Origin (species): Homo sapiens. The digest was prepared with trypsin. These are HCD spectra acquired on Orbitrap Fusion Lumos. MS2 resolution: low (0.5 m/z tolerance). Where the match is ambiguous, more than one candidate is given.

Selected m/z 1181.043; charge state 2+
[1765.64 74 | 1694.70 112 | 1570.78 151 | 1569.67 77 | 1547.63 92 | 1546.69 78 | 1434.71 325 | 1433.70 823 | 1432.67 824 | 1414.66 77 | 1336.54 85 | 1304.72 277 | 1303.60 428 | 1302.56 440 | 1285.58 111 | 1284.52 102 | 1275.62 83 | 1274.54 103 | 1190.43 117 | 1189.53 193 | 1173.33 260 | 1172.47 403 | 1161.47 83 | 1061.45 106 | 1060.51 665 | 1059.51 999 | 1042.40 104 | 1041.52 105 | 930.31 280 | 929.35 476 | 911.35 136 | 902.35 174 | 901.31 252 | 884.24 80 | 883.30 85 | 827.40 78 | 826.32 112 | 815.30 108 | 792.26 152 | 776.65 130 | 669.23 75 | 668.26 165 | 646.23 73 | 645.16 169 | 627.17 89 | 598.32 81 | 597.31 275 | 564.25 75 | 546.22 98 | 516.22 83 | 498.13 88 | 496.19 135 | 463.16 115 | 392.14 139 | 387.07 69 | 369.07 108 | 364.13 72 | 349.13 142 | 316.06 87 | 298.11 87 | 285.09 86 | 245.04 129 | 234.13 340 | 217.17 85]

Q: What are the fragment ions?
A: y_2 +SK at 234.13; y_3 +D at 349.13; y_4 +F at 496.19; y_5 +T at 597.31; y_6 +A at 668.26; y_7 +F at 815.30; y_9 +PF at 1059.51; y_12 +PYI at 1432.67; y_13 +H at 1569.67; b_2 +ED at 245.04; b_3 +A at 316.06; b_4 +A at 387.07; b_5 +E at 516.22; b_6 +E at 645.16; b_7 +F at 792.26; b_8 +H at 929.35; b_10 +PY at 1189.53; b_11 +I at 1302.56; b_13 +PF at 1546.69; y_9-H2O at 1041.52; y_12-H2O at 1414.66; b_3-H2O at 298.11; b_4-H2O at 369.07; b_5-H2O at 498.13; b_6-H2O at 627.17; b_8-H2O at 911.35; b_11-H2O at 1284.52; a_8 at 901.31; a_10 at 1161.47; a_11 at 1274.54; a_2 or y_2-NH3 at 217.17; y_5 13C at 598.32; b_6 13C at 646.23; y_6 13C at 669.23; b_8 13C at 930.31; y_9 13C at 1060.51; b_10 13C at 1190.43; b_11 13C at 1303.60; y_12 13C at 1433.70; b_13 13C at 1547.63

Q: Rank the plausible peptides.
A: EDAAEEFHPYIPFFATFDSK (99%)

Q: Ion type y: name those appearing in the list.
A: y2, y3, y4, y5, y6, y7, y9, y12 and y13.

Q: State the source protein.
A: Calsequestrin-1 (CASQ1, P31415), residues 198 to 217.